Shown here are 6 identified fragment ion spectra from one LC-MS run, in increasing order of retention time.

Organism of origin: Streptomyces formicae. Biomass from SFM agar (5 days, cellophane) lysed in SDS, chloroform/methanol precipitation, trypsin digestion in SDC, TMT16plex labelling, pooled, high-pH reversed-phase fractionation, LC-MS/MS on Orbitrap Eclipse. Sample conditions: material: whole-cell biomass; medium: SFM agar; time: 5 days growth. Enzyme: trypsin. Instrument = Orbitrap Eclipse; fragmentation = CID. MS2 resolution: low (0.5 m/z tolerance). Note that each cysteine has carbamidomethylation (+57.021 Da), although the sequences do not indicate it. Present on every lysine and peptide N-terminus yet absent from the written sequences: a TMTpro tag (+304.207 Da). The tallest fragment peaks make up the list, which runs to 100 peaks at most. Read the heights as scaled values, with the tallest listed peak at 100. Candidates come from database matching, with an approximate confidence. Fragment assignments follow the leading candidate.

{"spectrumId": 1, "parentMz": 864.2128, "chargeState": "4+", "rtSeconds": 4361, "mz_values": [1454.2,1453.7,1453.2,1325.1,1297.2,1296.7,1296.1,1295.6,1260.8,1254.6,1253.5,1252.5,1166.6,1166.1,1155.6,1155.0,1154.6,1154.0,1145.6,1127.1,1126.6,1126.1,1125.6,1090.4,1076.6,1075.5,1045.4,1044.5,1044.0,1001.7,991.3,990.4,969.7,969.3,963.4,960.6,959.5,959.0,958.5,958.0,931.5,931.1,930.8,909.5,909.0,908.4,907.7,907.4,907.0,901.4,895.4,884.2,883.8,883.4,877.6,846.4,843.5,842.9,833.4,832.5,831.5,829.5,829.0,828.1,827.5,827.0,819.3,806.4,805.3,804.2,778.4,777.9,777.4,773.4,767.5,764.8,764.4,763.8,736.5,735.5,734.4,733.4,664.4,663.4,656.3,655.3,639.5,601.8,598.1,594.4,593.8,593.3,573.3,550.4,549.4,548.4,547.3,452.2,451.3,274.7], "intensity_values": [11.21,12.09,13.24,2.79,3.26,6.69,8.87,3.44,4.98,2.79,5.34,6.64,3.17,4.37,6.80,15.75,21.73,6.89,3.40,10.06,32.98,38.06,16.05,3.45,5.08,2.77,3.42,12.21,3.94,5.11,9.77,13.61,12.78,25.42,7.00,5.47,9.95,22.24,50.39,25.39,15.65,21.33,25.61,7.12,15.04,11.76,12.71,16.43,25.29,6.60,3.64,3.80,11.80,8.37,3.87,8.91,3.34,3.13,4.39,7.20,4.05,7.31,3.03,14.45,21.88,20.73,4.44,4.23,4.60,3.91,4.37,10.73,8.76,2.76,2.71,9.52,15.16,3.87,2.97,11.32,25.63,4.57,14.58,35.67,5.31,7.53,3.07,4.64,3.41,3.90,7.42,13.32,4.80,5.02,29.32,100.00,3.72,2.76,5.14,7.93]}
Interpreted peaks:
451.3 → y1 +K
548.4 → y2 +P
663.4 → y3 +D
734.4 → y4 +A
1145.6 → y9
593.3 → b5(2+)
777.4 → b9(2+)
827.5 → b10(2+) +V
909.0 → b11(2+) +Y
958.5 → b12(2+) +V
1044.5 → b14(2+) +GD
1126.1 → b15(2+) +Y
1154.6 → b16(2+) +G
1296.1 → b19(2+) +PDA
1453.2 → b23(2+)
549.4 → y2 13C
664.4 → y3 13C
735.5 → y4 13C
Interpretation: M[+15.9949]SVDKPTGIVYVGDYGPDAGAADPK selected as M+2
P(correct): 99%
Monoisotopic mass: 3450.8163 Da; Matched intensity: 38%; Organism: Streptomyces formicae

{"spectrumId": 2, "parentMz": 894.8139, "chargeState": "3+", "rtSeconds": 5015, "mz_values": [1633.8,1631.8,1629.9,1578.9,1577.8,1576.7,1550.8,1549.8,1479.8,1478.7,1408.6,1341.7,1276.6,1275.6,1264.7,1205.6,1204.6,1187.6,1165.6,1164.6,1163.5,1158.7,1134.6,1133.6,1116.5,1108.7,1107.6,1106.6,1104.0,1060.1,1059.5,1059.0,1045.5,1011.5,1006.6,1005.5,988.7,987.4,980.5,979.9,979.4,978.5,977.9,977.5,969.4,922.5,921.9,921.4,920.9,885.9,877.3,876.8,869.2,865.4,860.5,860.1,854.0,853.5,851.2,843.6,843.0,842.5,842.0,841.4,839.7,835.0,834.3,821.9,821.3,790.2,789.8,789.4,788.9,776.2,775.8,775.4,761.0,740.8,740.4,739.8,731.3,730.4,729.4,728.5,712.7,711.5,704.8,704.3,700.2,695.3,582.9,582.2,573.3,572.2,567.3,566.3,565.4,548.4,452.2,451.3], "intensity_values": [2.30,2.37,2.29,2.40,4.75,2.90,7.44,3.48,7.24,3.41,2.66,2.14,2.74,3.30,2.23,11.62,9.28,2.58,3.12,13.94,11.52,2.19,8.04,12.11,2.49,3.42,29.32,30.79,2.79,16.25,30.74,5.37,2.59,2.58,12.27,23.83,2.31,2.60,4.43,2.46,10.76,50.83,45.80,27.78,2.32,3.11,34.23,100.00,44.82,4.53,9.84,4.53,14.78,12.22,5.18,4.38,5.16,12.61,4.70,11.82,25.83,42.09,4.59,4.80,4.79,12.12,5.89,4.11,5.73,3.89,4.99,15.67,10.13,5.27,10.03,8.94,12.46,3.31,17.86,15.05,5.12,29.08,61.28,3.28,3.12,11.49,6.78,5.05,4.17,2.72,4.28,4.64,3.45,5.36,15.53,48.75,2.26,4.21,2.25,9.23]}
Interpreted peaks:
451.3 → y1 +K
566.3 → y2 +N[+0.9840]
729.4 → y3 +Y
842.5 → y4 +L
1005.5 → y5 +Y
1133.6 → y6 +Q
1204.6 → y7 +A
1275.6 → y8 +A
1576.7 → y11 +GPF
789.4 → y11(2+)
865.4 → b6
978.5 → b7 +I
1106.6 → b8 +Q
1163.5 → b9 +G
1478.7 → b12 +PFA
740.4 → b12(2+)
1549.8 → b13 +A
775.8 → b13(2+)
921.4 → b15(2+) +QY
977.9 → b16(2+) +L
1059.5 → b17(2+) +Y
711.5 → y3-H2O
1187.6 → y7-NH3
452.2 → y1 13C
567.3 → y2 13C
730.4 → y3 13C
979.4 → b7 13C
1006.6 → y5 13C
1134.6 → y6 13C
1276.6 → y8 13C
Interpretation: TATTDAIQGPFAAQYLYN[+0.9840]K
P(correct): 98%
Monoisotopic mass: 2681.4198 Da; Matched intensity: 55%; Organism: Streptomyces formicae

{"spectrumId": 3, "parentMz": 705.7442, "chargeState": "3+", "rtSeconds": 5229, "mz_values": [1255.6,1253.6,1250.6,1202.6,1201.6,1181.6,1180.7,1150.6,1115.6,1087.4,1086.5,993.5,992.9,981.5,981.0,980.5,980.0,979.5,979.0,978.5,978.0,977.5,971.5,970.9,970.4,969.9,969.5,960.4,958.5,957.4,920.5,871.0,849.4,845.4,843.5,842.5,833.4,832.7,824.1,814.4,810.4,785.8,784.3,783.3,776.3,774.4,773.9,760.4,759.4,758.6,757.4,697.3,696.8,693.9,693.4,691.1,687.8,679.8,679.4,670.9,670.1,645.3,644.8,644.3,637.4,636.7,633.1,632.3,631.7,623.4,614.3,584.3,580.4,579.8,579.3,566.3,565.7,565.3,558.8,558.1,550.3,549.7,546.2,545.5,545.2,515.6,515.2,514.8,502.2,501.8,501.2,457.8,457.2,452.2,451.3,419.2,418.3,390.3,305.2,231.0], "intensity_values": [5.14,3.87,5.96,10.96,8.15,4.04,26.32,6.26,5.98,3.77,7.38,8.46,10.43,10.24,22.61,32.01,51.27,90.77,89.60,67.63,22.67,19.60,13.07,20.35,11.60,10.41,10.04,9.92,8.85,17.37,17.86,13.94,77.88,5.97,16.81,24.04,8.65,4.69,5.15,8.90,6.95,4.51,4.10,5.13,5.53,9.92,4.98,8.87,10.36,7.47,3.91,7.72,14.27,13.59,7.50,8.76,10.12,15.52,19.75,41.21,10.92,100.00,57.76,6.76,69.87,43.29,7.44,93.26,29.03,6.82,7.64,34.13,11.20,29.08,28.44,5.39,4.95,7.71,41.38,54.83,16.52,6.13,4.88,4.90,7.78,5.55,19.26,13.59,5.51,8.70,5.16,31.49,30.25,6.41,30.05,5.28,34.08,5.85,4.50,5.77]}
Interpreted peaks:
545.5 → y5
644.3 → y6 +V
757.4 → y7 +L
457.8 → y8(2+) +R
514.8 → y9(2+) +D
579.3 → y10(2+) +E
636.7 → y11(2+) +D
849.4 → y15(2+)
418.3 → b1 +L
614.3 → b3 +PV
842.5 → b5 +ID
957.4 → b6 +D
1086.5 → b7 +E
1201.6 → b8 +D
679.4 → b9(2+) +R
871.0 → b13(2+)
920.5 → b14(2+) +V
970.9 → b15(2+) +T
390.3 → a1
814.4 → b12(2+) or a5
419.2 → b1 13C
843.5 → b5 13C
958.5 → b6 13C
1087.4 → b7 13C
Interpretation: LPVIDDEDRLVGIVTR selected as M+1
P(correct): 99%
Monoisotopic mass: 2113.2068 Da; Matched intensity: 23%

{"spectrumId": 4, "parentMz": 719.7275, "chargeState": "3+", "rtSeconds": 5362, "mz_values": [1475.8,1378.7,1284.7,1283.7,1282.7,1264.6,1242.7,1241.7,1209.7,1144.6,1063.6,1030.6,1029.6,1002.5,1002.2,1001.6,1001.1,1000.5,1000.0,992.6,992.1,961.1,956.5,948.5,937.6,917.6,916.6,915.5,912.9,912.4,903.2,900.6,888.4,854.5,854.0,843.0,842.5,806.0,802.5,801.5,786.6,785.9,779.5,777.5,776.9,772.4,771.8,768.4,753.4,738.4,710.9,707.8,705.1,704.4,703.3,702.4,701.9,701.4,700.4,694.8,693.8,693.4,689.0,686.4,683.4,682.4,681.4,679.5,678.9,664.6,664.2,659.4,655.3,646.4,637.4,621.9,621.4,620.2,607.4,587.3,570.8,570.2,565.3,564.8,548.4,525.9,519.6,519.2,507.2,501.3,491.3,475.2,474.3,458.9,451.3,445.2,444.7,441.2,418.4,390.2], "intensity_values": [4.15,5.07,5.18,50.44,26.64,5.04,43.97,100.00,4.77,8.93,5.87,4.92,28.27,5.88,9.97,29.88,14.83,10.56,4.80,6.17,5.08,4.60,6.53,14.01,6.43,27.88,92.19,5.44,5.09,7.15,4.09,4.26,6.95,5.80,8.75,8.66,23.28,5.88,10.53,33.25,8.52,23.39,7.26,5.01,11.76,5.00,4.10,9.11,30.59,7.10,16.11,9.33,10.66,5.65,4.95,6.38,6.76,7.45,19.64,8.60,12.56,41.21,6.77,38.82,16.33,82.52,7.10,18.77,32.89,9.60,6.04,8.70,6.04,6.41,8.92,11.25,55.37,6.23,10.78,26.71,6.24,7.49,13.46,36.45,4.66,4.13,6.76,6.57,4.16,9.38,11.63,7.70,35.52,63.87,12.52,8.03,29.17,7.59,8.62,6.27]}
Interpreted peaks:
474.3 → y4
587.3 → y5 +L
700.4 → y6 +L
801.5 → y7 +T
1029.6 → y9 +ID
1144.6 → y10 +D
1378.7 → y12 +HP
1475.8 → y13 +P
738.4 → y13(2+)
418.4 → b1 +I
682.4 → b3 +TY
779.5 → b4 +P
564.8 → b7(2+) +HPD
678.9 → b9(2+) +ID
785.9 → b11(2+) +TL
842.5 → b12(2+) +L
992.1 → b15(2+) +PAM
501.3 → b2-H2O
776.9 → b11-H2O(2+)
491.3 → a2
458.9 → y8(2+) or b5(2+)
621.4 → y11(2+) or b8(2+)
916.6 → b5 or y8
1241.7 → y11 or b8
475.2 → y4 13C
701.4 → y6 13C
802.5 → y7 13C
1030.6 → y9 13C
Interpretation: ITYPHPDIDTLLPAMR
P(correct): 99%
Monoisotopic mass: 2156.1625 Da; Matched intensity: 49%; Organism: Streptomyces formicae; Specificity: one end was not made by the enzyme

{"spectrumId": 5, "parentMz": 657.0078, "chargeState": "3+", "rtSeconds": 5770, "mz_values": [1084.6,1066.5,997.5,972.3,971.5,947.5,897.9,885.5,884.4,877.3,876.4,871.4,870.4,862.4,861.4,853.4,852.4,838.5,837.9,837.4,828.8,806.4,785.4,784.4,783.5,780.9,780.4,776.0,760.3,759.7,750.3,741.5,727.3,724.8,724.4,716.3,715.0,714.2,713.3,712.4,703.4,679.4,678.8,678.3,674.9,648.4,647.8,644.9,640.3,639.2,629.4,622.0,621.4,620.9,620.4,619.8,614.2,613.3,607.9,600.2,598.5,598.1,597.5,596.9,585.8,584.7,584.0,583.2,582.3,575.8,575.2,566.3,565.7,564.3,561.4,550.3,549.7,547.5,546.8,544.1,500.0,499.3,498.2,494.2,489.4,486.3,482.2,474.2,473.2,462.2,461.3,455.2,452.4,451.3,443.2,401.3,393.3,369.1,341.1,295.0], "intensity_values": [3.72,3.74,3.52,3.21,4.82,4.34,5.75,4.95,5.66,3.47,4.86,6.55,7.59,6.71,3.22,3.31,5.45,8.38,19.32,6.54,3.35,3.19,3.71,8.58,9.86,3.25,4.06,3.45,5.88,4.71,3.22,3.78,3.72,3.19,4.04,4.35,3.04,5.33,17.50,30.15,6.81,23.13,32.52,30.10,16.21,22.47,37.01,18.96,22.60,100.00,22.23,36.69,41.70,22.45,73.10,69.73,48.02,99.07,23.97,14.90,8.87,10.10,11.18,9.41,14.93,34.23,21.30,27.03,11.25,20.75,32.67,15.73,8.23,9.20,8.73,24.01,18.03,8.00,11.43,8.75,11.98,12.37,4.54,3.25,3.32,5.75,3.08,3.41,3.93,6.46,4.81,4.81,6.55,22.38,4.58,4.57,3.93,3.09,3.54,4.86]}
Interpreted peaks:
401.3 → y3 +PER
613.3 → y5 +PD
712.4 → y6 +V
783.5 → y7 +A
870.4 → y8 +S
971.5 → y9 +T
486.3 → y9(2+)
1084.6 → y10 +L
884.4 → b5
997.5 → b6 +L
549.7 → b7(2+) +T
678.8 → b10(2+) +SAV
498.2 → y4-H2O
619.8 → b9-H2O(2+)
499.3 → y4-NH3 or b6(2+)
614.2 → y5 13C
713.3 → y6 13C
972.3 → y9 13C
Interpretation: SFMDVLTSAVPDPER selected as M+1
P(correct): 90%
Monoisotopic mass: 1966.9995 Da; Matched intensity: 26%; Organism: Streptomyces formicae

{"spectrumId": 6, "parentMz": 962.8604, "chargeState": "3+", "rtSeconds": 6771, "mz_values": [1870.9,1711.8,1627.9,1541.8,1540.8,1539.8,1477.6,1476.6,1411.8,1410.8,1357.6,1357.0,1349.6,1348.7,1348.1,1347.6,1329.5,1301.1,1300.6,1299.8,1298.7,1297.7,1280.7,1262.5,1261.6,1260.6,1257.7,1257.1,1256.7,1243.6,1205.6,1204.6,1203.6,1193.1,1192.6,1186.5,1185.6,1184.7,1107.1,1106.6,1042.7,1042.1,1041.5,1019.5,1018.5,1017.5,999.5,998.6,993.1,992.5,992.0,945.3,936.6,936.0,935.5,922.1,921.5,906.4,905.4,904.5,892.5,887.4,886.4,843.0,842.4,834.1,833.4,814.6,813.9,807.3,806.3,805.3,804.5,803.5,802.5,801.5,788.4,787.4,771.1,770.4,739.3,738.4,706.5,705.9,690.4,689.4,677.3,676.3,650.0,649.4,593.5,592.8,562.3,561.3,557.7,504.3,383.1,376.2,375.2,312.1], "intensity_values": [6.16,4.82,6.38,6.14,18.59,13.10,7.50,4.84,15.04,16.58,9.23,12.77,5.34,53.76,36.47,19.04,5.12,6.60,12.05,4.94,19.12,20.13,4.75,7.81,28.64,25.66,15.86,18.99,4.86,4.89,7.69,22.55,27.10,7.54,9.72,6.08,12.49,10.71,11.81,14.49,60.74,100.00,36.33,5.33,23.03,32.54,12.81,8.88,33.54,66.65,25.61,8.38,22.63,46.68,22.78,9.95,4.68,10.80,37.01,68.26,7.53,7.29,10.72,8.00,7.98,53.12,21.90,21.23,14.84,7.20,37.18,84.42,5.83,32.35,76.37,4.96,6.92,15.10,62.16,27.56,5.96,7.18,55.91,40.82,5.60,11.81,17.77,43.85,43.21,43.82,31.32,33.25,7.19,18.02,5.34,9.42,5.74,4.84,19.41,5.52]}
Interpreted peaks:
375.2 → y3 +SLR
504.3 → y4 +E
561.3 → y5 +G
676.3 → y6 +D
805.3 → y7 +E
904.5 → y8 +V
1017.5 → y9 +L
1203.6 → y10 +W
1260.6 → y11 +G
1347.6 → y12 +S
1476.6 → y13 +E
945.3 → y17(2+)
689.4 → b4
802.5 → b5 +L
998.6 → b7 +PV
1184.7 → b9 +DA
592.8 → b9(2+)
1297.7 → b10 +L
649.4 → b10(2+)
1410.8 → b11 +L
1539.8 → b12 +E
770.4 → b12(2+)
813.9 → b13(2+) +S
842.4 → b14(2+) +G
936.0 → b15(2+) +W
992.5 → b16(2+) +L
1042.1 → b17(2+) +V
1106.6 → b18(2+) +E
1192.6 → b20(2+) +DG
1257.1 → b21(2+) +E
1300.6 → b22(2+) +S
1357.0 → b23(2+) +L
787.4 → y7-H2O
886.4 → y8-H2O
999.5 → y9-H2O
1185.6 → y10-H2O
1243.6 → y11-NH3
1870.9 → y17-H2O
833.4 → b14-H2O(2+)
677.3 → y6 13C
690.4 → b4 13C
803.5 → b5 13C
806.3 → y7 13C
905.4 → y8 13C
1018.5 → y9 13C
1204.6 → y10 13C
1298.7 → b10 13C
1411.8 → b11 13C
Interpretation: VADVLPVDALLESGWLVEDGESLR
P(correct): 90%
Monoisotopic mass: 2885.5347 Da; Matched intensity: 58%; Organism: Streptomyces formicae